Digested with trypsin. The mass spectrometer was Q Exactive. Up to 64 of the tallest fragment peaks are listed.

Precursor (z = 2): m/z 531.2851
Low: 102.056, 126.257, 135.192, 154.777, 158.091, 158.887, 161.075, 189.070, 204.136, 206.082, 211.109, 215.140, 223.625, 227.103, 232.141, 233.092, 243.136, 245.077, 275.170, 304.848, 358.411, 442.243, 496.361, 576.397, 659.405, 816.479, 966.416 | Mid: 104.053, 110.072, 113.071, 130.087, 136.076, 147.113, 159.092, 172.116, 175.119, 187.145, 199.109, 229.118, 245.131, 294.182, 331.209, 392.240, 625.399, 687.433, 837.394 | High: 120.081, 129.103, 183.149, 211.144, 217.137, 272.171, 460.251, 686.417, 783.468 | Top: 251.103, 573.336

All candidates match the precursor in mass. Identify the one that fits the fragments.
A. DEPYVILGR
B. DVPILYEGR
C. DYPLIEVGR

C, that is, DYPLIEVGR. Count of matched b and y ions: 3 for A, 2 for B and 8 for C.

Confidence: firm
Interpreted peaks: 175.119: y1 +R; 232.141: y2 +G; 331.209: y3 +V; 460.251: y4 +E; 573.336: y5 +I; 686.417: y6 +L; 783.468: y7 +P; 392.240: y7++; 158.091: y1-NH3; 442.243: y4-H2O; 251.103: a2; 102.056: imm(E); 136.076: imm(Y)